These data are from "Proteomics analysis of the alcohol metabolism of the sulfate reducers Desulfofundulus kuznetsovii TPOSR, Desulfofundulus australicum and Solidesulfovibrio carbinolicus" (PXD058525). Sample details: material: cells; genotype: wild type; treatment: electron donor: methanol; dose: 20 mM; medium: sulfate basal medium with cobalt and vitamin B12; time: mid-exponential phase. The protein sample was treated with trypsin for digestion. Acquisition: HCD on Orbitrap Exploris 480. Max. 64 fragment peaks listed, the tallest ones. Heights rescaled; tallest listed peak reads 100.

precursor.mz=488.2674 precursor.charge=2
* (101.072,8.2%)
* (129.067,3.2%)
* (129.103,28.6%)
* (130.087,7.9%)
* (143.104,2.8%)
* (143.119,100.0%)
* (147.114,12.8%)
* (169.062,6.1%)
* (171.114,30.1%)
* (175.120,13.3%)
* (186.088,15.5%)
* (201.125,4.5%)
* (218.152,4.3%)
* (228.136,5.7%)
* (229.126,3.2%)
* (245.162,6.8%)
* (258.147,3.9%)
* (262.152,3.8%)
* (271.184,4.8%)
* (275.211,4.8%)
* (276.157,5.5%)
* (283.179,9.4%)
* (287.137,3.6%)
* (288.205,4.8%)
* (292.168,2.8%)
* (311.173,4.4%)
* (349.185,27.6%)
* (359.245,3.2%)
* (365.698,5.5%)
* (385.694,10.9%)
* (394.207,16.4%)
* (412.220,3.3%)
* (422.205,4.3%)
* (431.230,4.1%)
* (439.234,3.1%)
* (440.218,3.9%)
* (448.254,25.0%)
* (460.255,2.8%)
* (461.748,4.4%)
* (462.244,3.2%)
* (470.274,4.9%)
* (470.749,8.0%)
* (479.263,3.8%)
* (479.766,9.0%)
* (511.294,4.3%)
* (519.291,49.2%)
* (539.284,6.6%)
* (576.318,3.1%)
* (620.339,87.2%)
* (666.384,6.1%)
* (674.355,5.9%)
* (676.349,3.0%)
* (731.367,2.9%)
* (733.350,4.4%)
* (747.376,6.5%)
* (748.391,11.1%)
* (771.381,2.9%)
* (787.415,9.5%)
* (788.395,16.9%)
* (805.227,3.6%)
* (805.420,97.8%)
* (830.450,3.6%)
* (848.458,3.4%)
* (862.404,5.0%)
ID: GIGQTAVSSR (0.99)
Elemental formula: C39H70N14O15
Intensity explained: 71%
Cleavages seen: 8 of 9
Protein match: DNA-directed RNA polymerase subunit beta' (rpoC, A0A4P6HIE3)
Neutral mass: 974.520 Da
Ion assignments:
101.07 Q immonium
143.12 a2
171.11 b2
175.12 y1
186.09 GQ internal
228.14 b3
258.15 AVS internal
262.15 y2
287.14 GQT internal
349.19 y3
365.70 y7-H2O++
394.21 y8-H2O++
431.23 y4-NH3
439.23 b5-H2O
440.22 b5-NH3
448.25 y4
479.26 p-H2O++
519.29 y5
620.34 y6
731.37 y7-NH3
748.39 y7
787.42 y8-H2O
788.40 y8-NH3
805.42 y8